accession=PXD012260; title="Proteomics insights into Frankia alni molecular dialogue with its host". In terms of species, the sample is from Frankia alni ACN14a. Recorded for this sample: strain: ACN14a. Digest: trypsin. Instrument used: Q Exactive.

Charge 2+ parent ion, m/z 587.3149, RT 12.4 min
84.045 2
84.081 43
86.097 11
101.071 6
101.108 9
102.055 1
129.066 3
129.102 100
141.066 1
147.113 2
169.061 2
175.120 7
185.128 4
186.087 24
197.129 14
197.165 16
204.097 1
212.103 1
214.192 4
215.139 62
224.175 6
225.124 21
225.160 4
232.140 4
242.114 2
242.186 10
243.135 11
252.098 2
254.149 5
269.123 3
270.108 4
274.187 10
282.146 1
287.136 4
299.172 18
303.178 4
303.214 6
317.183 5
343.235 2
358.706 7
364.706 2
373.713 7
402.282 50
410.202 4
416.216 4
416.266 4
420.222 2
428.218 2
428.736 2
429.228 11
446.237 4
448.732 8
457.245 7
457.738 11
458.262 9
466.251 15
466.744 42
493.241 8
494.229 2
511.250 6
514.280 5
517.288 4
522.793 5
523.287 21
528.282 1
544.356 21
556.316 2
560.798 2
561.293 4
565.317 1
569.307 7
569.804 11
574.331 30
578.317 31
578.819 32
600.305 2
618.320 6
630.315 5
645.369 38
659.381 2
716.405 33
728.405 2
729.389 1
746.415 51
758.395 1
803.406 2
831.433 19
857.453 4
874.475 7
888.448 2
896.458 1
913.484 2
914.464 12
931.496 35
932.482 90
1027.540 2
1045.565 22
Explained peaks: y1 (147.113), y2 (303.214), y3 (402.282), y5 (574.331), y6 (645.369), y7 (746.415), y7++ (373.713), y8 (874.475), y9 (931.496), y9++ (466.251), y10++ (522.793), b2 (243.135), b4 (428.218), b6 (600.305), y1-H2O (129.102), y5-H2O (556.316), y7-H2O (728.405), y7-NH3 (729.389), y7-H2O++ (364.706), y8-NH3 (857.453), y8-H2O++ (428.736), y8-NH3++ (429.228), y9-H2O (913.484), y9-NH3 (914.464), y9-H2O++ (457.245), y9-NH3++ (457.738), y10-NH3++ (514.280), b2-H2O (225.124), b3-H2O (282.146), b4-H2O (410.202), b5-H2O (511.250), a1 (102.055), a2 (215.139), GQT-H2O internal (269.123), GQT internal (287.136), LGQ internal (299.172), immonium E-H2O (84.045), immonium K-NH3 (84.081), immonium L/I (86.097), immonium Q (101.071), immonium K (101.108)
Candidates, best first:
1. ELGQTAGDVRK (prob. 99%)
PTMs: none
Monoisotopic mass: 1172.6149 Da
Error: +0.3 ppm
Intensity explained: 53%
Backbone bonds with an ion: 9 of 10
From protein: Aspartate-semialdehyde dehydrogenase (asd, Q0RT25)
Protein positions: 175-185
Protein's organism: Frankia alni
Precursor neutral mass: 1172.615 Da
Looks chimeric with: KITDGDKLAGR/2 at m/z 587.33, with y1 (175.120), y2 (232.140), b2 (242.186), y3 (303.178), b3 (343.235), b4 (458.262), y5 (544.356), y6 (659.381), y7 (716.405), y8 (831.433), y9 (932.482), y10 (1045.565)